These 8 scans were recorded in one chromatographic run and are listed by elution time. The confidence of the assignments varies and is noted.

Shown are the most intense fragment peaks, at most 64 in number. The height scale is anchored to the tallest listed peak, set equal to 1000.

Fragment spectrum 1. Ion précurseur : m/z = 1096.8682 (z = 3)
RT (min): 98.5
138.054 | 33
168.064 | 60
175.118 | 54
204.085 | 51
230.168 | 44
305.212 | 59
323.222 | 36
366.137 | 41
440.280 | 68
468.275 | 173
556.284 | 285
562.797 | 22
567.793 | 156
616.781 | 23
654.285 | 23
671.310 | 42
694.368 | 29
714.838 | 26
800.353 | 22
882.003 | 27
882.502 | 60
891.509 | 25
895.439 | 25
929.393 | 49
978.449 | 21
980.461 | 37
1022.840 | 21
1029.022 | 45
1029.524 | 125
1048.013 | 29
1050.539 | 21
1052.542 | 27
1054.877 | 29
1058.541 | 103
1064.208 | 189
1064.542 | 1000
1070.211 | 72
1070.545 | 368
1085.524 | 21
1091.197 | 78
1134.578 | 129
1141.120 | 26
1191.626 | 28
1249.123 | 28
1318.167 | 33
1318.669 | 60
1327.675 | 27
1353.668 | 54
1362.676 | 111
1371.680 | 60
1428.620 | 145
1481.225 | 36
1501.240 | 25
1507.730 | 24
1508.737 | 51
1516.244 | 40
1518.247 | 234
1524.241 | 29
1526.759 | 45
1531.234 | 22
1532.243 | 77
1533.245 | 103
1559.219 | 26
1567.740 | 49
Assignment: (+304.21)-YPESNRT(+79.97)PVK(+304.21)PSSVEEEDSFFR (95%)
Modified residues: a TMTpro tag on the N-terminus, phosphorylation on T7 and a TMTpro tag on K10; Error: -5.1 ppm; Precursor neutral mass: 3287.583 Da
Peak assignments: y1 +R 175.12, y4 +SFF 556.28, y5 +D 671.31, y6 +E 800.35, y7 +E 929.39, y12 1428.62, y15++ +PVK(+304.21) 1029.02, b1 +(+304.21)-Y 468.28, b3 +PE 694.37, b5 +SN 895.44, b7++ +RT(+79.97) 616.78, b9++ +PV 714.84, y5-NH3 654.29, y16-H3PO4++ 1070.55, y19-H3PO4++ 1249.12, b7-H3PO4 1134.58, b7-H3PO4++ 567.79, b10-H3PO4++ 882.00, b18-H3PO4++ 1318.17, a1 440.28, precursor-H3PO4+++ 1064.21, precursor-NH3+++ 1091.20, intact tag 305.21, b18-H3PO4++ iso1 1318.67

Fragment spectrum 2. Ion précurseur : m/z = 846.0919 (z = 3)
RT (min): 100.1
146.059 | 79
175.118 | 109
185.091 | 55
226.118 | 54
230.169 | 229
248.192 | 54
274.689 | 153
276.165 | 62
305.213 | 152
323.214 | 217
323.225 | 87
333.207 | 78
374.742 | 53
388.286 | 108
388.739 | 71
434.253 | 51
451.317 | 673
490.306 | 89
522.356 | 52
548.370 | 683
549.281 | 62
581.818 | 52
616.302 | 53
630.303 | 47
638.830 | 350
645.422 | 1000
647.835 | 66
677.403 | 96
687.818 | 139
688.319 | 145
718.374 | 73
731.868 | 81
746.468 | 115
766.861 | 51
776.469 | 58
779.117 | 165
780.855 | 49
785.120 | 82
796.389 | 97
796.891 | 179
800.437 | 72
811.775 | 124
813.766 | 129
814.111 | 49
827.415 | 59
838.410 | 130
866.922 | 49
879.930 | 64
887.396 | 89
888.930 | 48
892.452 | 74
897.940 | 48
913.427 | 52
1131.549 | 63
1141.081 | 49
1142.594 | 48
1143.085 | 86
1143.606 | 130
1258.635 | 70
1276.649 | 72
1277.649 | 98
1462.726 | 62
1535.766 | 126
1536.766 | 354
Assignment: (+304.21)-RFS(+79.97)VQEQDWETTPPK(+304.21) (90%)
Modified residues: a TMTpro tag on the N-terminus, phosphorylation on S3 and a TMTpro tag on K15; Error: -4.6 ppm; Precursor neutral mass: 2535.254 Da
Peak assignments: y1 +K(+304.21) 451.32, y2 +P 548.37, y2++ 274.69, y3 +P 645.42, y3++ 323.21, y4 +T 746.47, y7++ +WET 581.82, b6 1131.55, b7++ +Q 630.30, b8++ +D 687.82, b9++ +W 780.86, b3-H3PO4 677.40, b4-H3PO4 776.47, b4-H3PO4++ 388.74, b8-H3PO4 1276.65, b8-H3PO4++ 638.83, b9-H3PO4 1462.73, b9-H3PO4++ 731.87, b10-H3PO4++ 796.39, b11-NH3++ 887.40, intact tag 305.21, b8++ iso1 688.32, b10-H3PO4++ iso1 796.89, b8-H3PO4 iso1 1277.65

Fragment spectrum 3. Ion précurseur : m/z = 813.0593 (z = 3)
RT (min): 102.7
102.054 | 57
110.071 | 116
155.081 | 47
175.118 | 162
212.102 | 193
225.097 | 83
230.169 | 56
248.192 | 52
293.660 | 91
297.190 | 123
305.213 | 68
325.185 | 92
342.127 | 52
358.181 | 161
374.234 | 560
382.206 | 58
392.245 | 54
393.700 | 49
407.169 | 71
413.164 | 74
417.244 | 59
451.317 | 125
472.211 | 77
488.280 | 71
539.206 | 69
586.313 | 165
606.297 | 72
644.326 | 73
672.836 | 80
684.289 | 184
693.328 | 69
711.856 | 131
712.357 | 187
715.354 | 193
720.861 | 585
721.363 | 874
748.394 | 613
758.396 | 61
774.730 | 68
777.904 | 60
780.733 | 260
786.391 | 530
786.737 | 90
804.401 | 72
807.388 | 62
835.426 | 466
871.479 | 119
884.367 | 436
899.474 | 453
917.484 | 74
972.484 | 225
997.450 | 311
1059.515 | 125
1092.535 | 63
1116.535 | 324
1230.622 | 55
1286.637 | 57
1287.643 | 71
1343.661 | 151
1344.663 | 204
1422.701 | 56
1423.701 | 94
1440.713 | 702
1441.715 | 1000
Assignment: (+304.21)-S(+79.97)PDEALPGGLGSHSPYALER (99%)
Modified residues: a TMTpro tag on the N-terminus and phosphorylation on S1; Error: -3.5 ppm; Precursor neutral mass: 2436.156 Da
Peak assignments: y1 +R 175.12, y3 +LE 417.24, y4 +A 488.28, y6 +PY 748.39, y7 +S 835.43, y8 +H 972.48, y9 +S 1059.52, y10 +G 1116.54, y12 +GL 1286.64, y13 +G 1343.66, y14 +P 1440.71, y14++ 720.86, b1 +(+304.21)-S(+79.97) 472.21, b3 +PD 684.29, b5 +EA 884.37, b6 +L 997.45, y14-H2O 1422.70, y14-H2O++ 711.86, y16-NH3++ 804.40, b3-H3PO4 586.31, b4-H3PO4 715.35, b5-H3PO4 786.39, b6-H3PO4 899.47, precursor-NH3+++ 807.39, int. PG 155.08, int. PGG 212.10, int. SH 225.10, int. LPGG 325.19, int. PDE 342.13, int. PGGLG 382.21, int. PDEA 413.16, imm E 102.05, imm H 110.07, intact tag 305.21, y14-H2O++ iso1 712.36, y14++ iso1 721.36, y12 iso1 1287.64, y13 iso1 1344.66, y14-H2O iso1 1423.70, y14 iso1 1441.72

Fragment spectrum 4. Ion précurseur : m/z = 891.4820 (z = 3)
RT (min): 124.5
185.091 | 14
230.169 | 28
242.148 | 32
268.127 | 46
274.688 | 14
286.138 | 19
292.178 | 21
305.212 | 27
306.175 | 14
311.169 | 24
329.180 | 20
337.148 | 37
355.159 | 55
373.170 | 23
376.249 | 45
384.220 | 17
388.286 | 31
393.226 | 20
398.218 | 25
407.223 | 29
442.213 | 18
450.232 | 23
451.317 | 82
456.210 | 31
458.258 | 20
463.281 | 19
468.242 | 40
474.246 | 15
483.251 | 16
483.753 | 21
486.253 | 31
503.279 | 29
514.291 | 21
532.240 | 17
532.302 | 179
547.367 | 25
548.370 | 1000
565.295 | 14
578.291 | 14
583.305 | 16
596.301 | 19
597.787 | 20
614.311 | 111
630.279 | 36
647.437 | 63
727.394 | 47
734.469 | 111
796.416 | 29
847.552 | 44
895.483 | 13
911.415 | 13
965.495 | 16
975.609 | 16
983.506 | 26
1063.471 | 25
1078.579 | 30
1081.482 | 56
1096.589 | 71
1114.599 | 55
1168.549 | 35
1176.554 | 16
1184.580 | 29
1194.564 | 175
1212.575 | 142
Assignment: (+304.21)-ASS(+79.97)PPSSTIPSTSLQLSVPK(+304.21) (98%)
Modified residues: a TMTpro tag on the N-terminus, phosphorylation on S3 and a TMTpro tag on K20; Error: -3.3 ppm; Precursor neutral mass: 2671.424 Da
Peak assignments: y1 +K(+304.21) 451.32, y2 +P 548.37, y2++ 274.69, y3 +V 647.44, y4 +S 734.47, y5 +L 847.55, y6 +Q 975.61, b1 +(+304.21)-A 376.25, b2 +S 463.28, b3 +S(+79.97) 630.28, b6 +PPS 911.42, b9 +STI 1212.58, b3-H3PO4 532.30, b8-H2O 1081.48, b9-H3PO4 1114.60, b9-H2O 1194.56, a9 1184.58, int. PS 185.09, int. LQ 242.15, int. PST-H2O 268.13, int. PST 286.14, int. SLQ-H2O 311.17, int. SLQ 329.18, int. PSST 373.17, int. PSSTI 486.25, int. PPSSTI 583.31, int. PSTSLQ 614.31, intact tag 305.21

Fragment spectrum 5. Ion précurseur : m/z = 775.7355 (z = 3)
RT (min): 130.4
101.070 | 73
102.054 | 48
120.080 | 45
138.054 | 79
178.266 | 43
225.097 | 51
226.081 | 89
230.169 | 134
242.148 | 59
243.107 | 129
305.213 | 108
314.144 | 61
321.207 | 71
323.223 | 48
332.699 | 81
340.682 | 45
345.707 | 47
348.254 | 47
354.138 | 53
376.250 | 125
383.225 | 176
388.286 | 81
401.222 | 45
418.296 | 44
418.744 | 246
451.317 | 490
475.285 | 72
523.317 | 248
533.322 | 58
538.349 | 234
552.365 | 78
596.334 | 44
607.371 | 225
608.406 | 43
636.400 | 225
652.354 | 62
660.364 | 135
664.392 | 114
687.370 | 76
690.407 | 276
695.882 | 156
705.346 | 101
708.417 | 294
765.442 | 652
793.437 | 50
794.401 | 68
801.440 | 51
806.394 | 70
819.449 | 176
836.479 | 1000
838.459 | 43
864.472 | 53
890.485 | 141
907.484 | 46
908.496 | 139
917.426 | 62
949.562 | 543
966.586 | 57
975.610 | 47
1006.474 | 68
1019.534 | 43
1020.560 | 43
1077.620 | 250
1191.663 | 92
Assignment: (+304.21)-AFLEALQNQAETS(+79.97)SK(+304.21) (95%)
Modified residues: a TMTpro tag on the N-terminus, phosphorylation on S13 and a TMTpro tag on K15; Error: -2.7 ppm; Precursor neutral mass: 2324.185 Da
Peak assignments: y1 +K(+304.21) 451.32, y2 +S 538.35, y3 +S(+79.97) 705.35, y4 +T 806.39, y6 +AE 1006.47, b1 +(+304.21)-A 376.25, b2 +F 523.32, b3 +L 636.40, b4 +E 765.44, b5 +A 836.48, b6 +L 949.56, b7 +Q 1077.62, b8 +N 1191.66, y3-H3PO4 607.37, y4-H3PO4 708.42, y5-H2O 917.43, y6-H3PO4 908.50, a1 348.25, a3 608.41, int. LQ 242.15, int. QN 243.11, int. NQA 314.14, imm Q 101.07, imm E 102.05, imm F 120.08, intact tag 305.21

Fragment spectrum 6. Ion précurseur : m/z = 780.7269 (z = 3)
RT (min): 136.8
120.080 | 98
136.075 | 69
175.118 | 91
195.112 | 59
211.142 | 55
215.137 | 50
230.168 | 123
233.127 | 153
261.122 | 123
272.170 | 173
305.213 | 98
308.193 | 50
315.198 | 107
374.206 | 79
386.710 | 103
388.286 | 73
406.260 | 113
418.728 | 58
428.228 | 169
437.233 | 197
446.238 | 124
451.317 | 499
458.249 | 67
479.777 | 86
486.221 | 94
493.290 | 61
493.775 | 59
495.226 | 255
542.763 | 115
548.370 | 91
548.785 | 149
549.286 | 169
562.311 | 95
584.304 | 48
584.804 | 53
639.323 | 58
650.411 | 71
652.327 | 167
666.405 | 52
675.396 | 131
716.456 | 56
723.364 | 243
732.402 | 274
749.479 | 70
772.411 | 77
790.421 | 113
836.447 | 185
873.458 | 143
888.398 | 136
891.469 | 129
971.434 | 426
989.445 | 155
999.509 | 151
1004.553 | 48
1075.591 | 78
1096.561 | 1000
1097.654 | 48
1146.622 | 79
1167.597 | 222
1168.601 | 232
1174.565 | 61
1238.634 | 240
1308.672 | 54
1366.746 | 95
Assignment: (+304.21)-TSS(+79.97)LDTLAAPYLAGHWPR (90%) / (+304.21)-TS(+79.97)SLDTLAAPYLAGHWPR (5%)
Modified residues: a TMTpro tag on the N-terminus and phosphorylation on S3; Error: -2.0 ppm; Precursor neutral mass: 2339.159 Da
Peak assignments (best match): y1 +R 175.12, y2 +P 272.17, y3 +W 458.25, y5 +GH 652.33, y6 +A 723.36, y7 +L 836.45, y7++ 418.73, y8 +Y 999.51, y9 +P 1096.56, y9++ 548.79, y10 +A 1167.60, y10++ 584.30, y11 +A 1238.63, b1 +(+304.21)-T 406.26, b2 +S 493.29, b5 +S(+79.97)LD 888.40, b6 +T 989.45, b3-H3PO4 562.31, b4-H3PO4 675.40, b5-H3PO4 790.42, b6-H3PO4 891.47, b6-H2O 971.43, b7-H3PO4 1004.55, b8-H3PO4 1075.59, b9-H3PO4 1146.62, int. TL 215.14, int. PY-CO 233.13, int. PY 261.12, int. PYL 374.21, int. PYLAGH 639.32, imm Y 136.08, intact tag 305.21, y9++ iso1 549.29, y10++ iso1 584.80, y10 iso1 1168.60

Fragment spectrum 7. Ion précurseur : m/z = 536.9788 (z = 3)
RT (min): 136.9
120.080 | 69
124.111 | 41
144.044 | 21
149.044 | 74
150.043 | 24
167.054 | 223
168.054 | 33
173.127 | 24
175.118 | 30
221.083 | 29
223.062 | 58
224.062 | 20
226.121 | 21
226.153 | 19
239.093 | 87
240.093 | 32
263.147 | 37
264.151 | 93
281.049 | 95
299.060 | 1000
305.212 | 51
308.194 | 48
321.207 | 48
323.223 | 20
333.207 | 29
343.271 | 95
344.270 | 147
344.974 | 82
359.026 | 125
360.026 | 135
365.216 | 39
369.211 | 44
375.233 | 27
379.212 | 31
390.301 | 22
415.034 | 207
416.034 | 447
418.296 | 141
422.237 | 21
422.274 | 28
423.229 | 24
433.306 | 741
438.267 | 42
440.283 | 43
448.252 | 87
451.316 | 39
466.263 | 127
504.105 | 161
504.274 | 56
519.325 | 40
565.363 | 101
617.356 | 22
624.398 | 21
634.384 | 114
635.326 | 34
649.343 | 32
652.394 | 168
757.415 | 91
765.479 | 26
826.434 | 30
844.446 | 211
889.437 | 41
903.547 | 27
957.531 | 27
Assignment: (+304.21)-IFSLSGT(-18.01)LETVR (75%) / (+304.21)-IFSLS(-18.01)GTLETVR (15%)
Precursor neutral mass: 1607.915 Da
Peak assignments (best match): y1 +R 175.12, y3 +TV 375.23, y4 +E 504.27, y5 +L 617.36, y7 +GT(-18.01) 757.42, y7++ 379.21, y8 +S 844.45, y9 +L 957.53, b1 +(+304.21)-I 418.30, b2 +F 565.36, b3 +S 652.39, b4 +L 765.48, y8-H2O 826.43, b3-H2O 634.38, a1 390.30, a3 624.40, imm F 120.08, intact tag 305.21

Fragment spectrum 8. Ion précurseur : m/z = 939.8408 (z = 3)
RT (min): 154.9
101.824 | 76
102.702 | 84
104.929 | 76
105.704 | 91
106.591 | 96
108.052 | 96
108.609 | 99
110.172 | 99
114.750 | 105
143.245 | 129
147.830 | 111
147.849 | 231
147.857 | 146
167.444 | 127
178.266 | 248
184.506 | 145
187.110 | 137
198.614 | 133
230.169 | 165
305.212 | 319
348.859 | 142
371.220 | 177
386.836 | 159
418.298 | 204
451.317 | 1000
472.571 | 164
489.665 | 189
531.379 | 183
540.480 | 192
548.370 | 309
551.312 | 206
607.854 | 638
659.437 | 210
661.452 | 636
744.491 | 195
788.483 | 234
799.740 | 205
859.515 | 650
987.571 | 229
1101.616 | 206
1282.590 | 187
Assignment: (+304.21)-ILQEAQNLM(+15.99)ALTNVDT(+79.97)PLK(+304.21) picked at isotope +1 (95%)
Modified residues: a TMTpro tag on the N-terminus, oxidation on M9, phosphorylation on T16 and a TMTpro tag on K19; Precursor neutral mass: 2816.501 Da (M+1 peak)
Peak assignments: y1 +K(+304.21) 451.32, y3 +PL 661.45, b1 +(+304.21)-I 418.30, b2 +L 531.38, b3 +Q 659.44, b4 +E 788.48, b5 +A 859.52, b6 +Q 987.57, b7 +N 1101.62, y4-H3PO4 744.49, intact tag 305.21

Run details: Proteolysis: trypsin. Acquired with HCD fragmentation.